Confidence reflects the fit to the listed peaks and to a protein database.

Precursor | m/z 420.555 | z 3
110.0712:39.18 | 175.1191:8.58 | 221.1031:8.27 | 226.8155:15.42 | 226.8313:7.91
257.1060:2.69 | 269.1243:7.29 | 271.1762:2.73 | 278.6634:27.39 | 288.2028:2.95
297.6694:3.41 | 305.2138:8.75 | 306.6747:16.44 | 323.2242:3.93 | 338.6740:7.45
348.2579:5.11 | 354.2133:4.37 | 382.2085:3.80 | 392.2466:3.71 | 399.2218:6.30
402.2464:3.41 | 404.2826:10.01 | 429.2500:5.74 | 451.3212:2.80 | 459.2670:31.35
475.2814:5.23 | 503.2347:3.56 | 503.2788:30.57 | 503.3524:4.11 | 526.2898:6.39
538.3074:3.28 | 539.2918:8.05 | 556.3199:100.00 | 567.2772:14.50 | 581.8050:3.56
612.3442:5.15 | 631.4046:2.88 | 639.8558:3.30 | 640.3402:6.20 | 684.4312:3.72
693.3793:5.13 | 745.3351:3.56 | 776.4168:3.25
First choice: [TMTpro]-DM[Oxidation]HPGNLR, 99%
Intensity explained: 68% | Backbone bonds with an ion: 6 of 7 | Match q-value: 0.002 | Protein: Putative globin (Bd2638, Q6MJX8) | Position in protein: 39-46 | Precursor neutral mass: 1258.643 Da | Order not shown by the fragments: D1-M2
Fragment ions: 175.1191: y1, 288.2028: y2, 402.2464: y3, 459.2670: y4, 556.3199: y5, 278.6634: y5++, 693.3793: y6, 567.2772: b2, 271.1762: y2-NH3, 776.4168: y7-CH4SO, 503.2788: b2-CH4SO, 640.3402: b3-CH4SO, 392.2466: a1, 399.2218: precursor-CH4SO+++, 269.1243: int. PGN, 382.2085: int. PGNL, 110.0712: Imm-H, 305.2138: cleaved tag

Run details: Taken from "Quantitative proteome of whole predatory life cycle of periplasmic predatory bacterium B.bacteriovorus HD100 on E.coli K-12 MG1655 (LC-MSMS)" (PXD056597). The analysed material came from Bdellovibrio bacteriovorus HD100. Recorded for this sample: strain: HD100 and K-12 MG1655; material: cell pellet; genotype: wild type; medium: Ca/HEPES buffer. The sample was digested using trypsin. Measured on Orbitrap Fusion Lumos.